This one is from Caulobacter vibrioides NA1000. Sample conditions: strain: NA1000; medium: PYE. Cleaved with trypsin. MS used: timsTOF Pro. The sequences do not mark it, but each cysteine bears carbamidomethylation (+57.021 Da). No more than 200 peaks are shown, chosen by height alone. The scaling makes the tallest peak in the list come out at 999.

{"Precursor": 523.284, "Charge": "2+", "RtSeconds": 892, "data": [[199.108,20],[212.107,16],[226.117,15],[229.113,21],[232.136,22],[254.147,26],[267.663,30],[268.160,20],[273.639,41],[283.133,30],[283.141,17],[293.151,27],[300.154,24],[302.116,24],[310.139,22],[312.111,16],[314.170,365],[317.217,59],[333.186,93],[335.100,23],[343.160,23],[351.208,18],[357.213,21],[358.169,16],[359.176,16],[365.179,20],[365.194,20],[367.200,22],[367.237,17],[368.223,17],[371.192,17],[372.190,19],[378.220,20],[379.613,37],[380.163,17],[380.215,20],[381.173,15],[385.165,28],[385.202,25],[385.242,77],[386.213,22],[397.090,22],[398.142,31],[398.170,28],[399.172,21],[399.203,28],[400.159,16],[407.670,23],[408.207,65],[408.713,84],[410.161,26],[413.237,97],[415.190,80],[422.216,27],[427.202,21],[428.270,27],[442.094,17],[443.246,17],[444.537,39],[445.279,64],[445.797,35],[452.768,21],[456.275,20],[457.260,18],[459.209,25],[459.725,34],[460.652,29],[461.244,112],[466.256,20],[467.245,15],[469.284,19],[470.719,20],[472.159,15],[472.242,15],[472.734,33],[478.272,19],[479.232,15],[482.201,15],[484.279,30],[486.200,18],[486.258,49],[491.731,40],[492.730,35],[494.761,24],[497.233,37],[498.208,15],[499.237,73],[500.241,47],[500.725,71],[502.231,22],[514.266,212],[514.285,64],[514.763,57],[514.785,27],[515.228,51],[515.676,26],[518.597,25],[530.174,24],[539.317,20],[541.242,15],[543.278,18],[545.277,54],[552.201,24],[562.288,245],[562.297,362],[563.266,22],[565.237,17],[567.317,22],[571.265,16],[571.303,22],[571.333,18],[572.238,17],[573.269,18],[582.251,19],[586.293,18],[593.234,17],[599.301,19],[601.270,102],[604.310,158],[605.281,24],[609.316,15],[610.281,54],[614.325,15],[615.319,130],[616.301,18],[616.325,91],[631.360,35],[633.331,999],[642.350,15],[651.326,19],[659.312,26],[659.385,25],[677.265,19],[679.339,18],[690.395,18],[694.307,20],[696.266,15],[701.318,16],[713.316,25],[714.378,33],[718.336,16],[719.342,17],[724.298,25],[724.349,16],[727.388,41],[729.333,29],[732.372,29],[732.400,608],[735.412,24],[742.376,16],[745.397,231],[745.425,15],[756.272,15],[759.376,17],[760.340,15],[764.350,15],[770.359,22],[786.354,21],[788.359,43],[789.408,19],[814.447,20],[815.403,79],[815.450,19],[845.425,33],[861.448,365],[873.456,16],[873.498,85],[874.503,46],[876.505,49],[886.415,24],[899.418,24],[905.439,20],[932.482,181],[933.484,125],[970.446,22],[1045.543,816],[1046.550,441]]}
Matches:
  LAEVATQTGR - confident
Calculated monoisotopic mass: 1044.5564 Da | Matched intensity: 39% | Cleavages seen: 7 of 9 | Protein's organism: Caulobacter vibrioides | Precursor neutral mass: 1044.553 Da | Order taken from the database: T8-R10
Assigned peaks: 633.33 y6, 732.40 y7, 314.17 b3, 861.45 y8, 562.30 y5, 932.48 y9, 615.32 y6-18, 933.48 y9 13C, 461.24 y4, 413.24 b4, 333.19 y3, 616.33 y6-18 13C, 385.24 a4, 514.29 parent-18^2, 545.28 y5-17, 714.38 y7-18, 484.28 b5, 422.22 y8-18^2, 514.79 parent-18^2 13C, 300.15 int AEV, 567.32 b6-18, 616.30 y6-17, 371.19 int AEVA
Probable second peptide in the scan: GDKNWQGIK [z=2] - 317.22 y3, 415.19 b4, 445.28 y4, 601.27 b5, 631.36 y5, 729.33 b6, 745.40 y6, 786.35 b7, 873.50 y7